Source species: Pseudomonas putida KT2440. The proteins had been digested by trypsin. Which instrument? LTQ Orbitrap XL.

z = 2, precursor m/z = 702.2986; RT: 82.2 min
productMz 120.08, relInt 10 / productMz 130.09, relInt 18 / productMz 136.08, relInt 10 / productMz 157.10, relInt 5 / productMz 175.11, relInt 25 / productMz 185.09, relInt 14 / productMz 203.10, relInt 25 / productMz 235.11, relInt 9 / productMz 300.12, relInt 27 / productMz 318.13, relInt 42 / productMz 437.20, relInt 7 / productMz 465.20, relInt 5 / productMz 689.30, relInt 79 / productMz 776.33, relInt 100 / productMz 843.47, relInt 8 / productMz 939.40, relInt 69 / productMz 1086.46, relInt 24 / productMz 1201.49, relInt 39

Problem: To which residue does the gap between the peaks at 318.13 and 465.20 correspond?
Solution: The difference is 147.07, which corresponds to phenylalanine (F), residue mass 147.07.

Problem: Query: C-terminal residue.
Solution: R = arginine.

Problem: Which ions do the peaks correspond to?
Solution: immonium F = 120.08, immonium Y = 136.08, a2 = 175.11, b2-18 = 185.09, b2 = 203.10, b3-18 = 300.12, b3 = 318.13, a4 = 437.20, b4 = 465.20, y5 = 689.30, y6 = 776.33, y7 = 939.40, y8 = 1086.46, y9 = 1201.49

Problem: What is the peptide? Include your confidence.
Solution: TTDFYSPQC(cam)ER (high)

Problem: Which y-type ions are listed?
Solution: y5, y6, y7, y8 and y9.

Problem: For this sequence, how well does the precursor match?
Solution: Theoretical m/z 702.2984; mass error +0.2 ppm.